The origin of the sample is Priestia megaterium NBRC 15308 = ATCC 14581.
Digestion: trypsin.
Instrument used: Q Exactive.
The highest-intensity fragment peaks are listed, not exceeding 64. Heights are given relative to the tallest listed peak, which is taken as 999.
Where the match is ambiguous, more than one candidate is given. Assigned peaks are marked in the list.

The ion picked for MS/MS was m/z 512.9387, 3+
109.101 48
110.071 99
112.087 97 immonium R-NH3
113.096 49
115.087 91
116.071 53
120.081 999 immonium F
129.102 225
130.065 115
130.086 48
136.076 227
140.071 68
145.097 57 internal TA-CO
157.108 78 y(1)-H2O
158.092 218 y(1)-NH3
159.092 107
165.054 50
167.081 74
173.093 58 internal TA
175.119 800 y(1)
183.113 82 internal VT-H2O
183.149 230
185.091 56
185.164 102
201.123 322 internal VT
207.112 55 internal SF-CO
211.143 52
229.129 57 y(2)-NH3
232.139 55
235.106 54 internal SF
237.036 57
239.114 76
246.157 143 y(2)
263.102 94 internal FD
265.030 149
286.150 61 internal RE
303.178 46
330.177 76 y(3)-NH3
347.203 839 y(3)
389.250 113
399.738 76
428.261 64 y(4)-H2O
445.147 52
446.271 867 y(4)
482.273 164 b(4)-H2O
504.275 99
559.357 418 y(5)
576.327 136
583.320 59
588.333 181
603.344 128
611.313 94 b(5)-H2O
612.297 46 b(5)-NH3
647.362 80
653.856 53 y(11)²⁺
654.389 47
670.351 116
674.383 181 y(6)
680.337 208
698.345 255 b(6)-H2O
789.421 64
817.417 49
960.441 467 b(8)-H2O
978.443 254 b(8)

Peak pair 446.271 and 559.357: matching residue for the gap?
The gap amounts to 113.086; the matching residue is leucine or isoleucine (L/I) at residue mass 113.084.

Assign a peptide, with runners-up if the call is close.
ETIRESFDLVTAR (very high)

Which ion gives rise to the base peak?
m/z 120.081 is identified as immonium F, representing the immonium ion of phenylalanine.

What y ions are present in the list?
y1, y2, y3, y4, y5, y6 and y11.

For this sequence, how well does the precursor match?
Expected m/z 512.9387; deviation -0.1 ppm.

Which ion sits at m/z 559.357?
m/z: 559.357 | Ion: y(5) | Description: the last 5 residues (LVTAR), charge 1+